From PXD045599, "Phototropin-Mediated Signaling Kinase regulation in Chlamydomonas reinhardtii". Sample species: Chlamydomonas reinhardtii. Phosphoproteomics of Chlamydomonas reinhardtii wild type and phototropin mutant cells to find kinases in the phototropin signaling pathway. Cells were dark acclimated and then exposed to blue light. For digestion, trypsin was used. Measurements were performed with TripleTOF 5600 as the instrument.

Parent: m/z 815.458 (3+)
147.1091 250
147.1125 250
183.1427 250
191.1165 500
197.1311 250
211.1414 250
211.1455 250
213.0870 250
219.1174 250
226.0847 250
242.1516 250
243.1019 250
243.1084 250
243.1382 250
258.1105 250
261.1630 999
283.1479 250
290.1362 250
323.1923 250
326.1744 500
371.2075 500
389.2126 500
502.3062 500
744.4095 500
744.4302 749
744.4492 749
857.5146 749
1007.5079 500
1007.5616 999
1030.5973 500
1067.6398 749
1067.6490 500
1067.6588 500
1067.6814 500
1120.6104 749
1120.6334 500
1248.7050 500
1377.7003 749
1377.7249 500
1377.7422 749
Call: AFLAAAHPDLLQEPLIELLQNK
How sure: 90%
Modifications: none
Chemical formula: C113H182N28O32
Theoretical neutral mass: 2443.3475 Da
Backbone bonds with an ion: 7 of 21
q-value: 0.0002
Source protein: UTP--glucose-1-phosphate uridylyltransferase (CHLRE_04g229700v5, A8ITF3)
Protein's organism: Chlamydomonas reinhardtii
Measured neutral mass: 2443.352 Da
Ion assignments:
| m/z | ion |
|---|---|
| 147.1125 | y1 |
| 191.1165 | a2 |
| 243.1382 | y4-NH3^2 |
| 326.1744 | int PDL |
| 371.2075 | y3-H2O |
| 389.2126 | y3 |
| 502.3062 | y4 |
| 744.4302 | y6 |
| 857.5146 | y7 |
| 1067.6490 | y9 |
| 1120.6104 | b11 |
| 1377.7249 | b13 |